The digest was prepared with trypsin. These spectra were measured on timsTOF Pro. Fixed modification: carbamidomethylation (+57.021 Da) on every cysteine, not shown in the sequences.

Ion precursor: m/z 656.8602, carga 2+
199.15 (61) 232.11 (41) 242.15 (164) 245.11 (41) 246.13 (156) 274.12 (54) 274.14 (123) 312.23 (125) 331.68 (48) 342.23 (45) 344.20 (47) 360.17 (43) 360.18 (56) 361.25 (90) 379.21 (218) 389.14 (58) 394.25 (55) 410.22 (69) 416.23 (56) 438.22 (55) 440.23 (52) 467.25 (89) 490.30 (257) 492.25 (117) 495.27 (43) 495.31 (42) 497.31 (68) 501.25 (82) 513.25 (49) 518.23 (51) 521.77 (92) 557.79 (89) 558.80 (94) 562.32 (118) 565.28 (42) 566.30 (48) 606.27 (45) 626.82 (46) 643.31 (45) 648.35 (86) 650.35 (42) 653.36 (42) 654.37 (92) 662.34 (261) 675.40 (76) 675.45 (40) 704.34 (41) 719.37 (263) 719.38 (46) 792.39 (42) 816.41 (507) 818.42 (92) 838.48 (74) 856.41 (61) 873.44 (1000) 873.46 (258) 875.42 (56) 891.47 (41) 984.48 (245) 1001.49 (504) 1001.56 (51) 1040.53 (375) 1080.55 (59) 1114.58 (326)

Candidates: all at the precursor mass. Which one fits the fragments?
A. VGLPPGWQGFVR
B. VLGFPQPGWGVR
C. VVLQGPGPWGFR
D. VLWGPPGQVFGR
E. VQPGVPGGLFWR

The answer is VVLQGPGPWGFR, option C.

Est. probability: 99%
Peak assignments:
242.15 → int LQ
312.23 → b3
360.18 → y6++
379.21 → y3
497.31 → b5
501.25 → y9++
557.79 → y10++
565.28 → y4
648.35 → parent-NH3++
662.34 → y5
719.37 → y6
816.41 → y7
856.41 → y8-NH3
873.44 → y8
984.48 → y9-NH3
1001.49 → y9
1114.58 → y10